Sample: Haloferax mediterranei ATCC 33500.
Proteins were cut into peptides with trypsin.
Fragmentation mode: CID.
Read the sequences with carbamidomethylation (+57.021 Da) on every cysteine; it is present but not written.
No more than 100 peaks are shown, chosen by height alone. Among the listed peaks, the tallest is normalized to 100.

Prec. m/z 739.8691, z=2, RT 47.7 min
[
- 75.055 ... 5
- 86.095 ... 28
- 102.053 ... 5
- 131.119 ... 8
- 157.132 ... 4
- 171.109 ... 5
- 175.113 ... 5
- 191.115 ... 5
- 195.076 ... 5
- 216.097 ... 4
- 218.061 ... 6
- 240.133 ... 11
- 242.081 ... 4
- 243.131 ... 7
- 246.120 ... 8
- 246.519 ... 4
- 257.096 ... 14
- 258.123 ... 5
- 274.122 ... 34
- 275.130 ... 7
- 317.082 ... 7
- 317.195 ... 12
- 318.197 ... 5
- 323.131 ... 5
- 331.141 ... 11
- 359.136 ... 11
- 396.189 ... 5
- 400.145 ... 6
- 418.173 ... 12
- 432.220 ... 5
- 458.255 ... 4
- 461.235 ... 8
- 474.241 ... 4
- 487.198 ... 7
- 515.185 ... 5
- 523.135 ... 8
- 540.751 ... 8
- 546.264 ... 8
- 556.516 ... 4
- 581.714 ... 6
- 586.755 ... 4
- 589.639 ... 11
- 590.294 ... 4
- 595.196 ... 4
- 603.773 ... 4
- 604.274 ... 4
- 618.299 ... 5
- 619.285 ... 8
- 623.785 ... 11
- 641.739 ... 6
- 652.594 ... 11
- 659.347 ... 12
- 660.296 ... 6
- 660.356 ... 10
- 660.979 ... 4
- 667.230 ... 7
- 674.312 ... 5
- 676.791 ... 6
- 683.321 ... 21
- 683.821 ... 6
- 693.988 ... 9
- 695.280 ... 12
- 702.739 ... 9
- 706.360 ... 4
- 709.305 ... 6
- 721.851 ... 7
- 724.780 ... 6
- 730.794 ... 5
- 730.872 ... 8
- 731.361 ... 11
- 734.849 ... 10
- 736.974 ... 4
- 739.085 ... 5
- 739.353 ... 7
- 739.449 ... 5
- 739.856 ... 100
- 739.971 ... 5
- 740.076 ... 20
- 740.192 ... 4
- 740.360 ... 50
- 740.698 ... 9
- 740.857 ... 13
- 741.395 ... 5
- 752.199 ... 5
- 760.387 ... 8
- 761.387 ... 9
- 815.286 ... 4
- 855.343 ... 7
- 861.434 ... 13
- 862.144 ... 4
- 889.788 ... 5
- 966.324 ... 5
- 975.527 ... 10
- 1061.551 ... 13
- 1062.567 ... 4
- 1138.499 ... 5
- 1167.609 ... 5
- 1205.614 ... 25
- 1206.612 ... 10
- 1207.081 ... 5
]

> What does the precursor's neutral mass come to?
The neutral mass is 1477.724 Da, from (m/z − 1.00728) × 2.

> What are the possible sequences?
LCGSSLTTLNDAAR (confidence 0.99)

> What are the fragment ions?
ion	m/z
immonium L/I	86.095
b2+	274.122
y3+	317.195
y3+ isotope	318.197
b3+	331.141
b4+	418.173
y4+	432.220
b5-H2O+	487.198
y5+	546.264
a6+	590.294
b6+	618.299
y6+	659.347
y6+ isotope	660.356
y13-H2O++	674.312
y13++	683.321
y13++ isotope	683.821
prec-H2O++	730.872
prec-NH3++	731.361
y7+	760.387
y8+	861.434
y10+	1061.551
y12+	1205.614
y12+ isotope	1206.612

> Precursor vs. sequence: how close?
Calculated m/z: 739.8670; error: +2.8 ppm.

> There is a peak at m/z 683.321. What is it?
m/z 683.321 is labelled y13++, which refers to the last 13 residues (CGSSLTTLNDAAR), charge 2+.

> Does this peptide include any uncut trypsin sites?
It has none.

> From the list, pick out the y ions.
y3, y4, y5, y6, y7, y8, y10, y12 and y13.